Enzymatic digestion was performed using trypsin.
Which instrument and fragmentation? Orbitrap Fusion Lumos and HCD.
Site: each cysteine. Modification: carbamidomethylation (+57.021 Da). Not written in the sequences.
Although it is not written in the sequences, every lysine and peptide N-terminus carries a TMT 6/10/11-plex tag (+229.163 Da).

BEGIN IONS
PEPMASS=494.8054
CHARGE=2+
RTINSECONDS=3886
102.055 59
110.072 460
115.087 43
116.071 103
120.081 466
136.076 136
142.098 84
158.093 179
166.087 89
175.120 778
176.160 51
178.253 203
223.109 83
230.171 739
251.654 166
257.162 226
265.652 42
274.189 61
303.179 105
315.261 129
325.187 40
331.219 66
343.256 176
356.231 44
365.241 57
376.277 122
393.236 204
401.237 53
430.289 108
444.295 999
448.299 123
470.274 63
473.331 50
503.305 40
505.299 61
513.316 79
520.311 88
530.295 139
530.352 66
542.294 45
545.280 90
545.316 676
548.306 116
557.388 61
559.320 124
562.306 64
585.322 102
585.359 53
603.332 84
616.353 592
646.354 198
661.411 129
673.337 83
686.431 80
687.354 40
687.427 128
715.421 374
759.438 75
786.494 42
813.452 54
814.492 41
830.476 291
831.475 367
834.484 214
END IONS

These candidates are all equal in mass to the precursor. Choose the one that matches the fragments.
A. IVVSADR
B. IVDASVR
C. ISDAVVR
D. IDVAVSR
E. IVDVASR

(C)

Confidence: confident
Assignments: 158.093 y1-17; 175.120 y1; 230.171 whole tag; 257.162 y2-17; 274.189 y2; 315.261 a1; 343.256 b1; 356.231 y3-17; 430.289 b2; 444.295 y4; 542.294 y5-17; 545.316 b3; 559.320 y5; 616.353 b4; 646.354 y6; 687.427 a5; 715.421 b5; 786.494 a6; 814.492 b6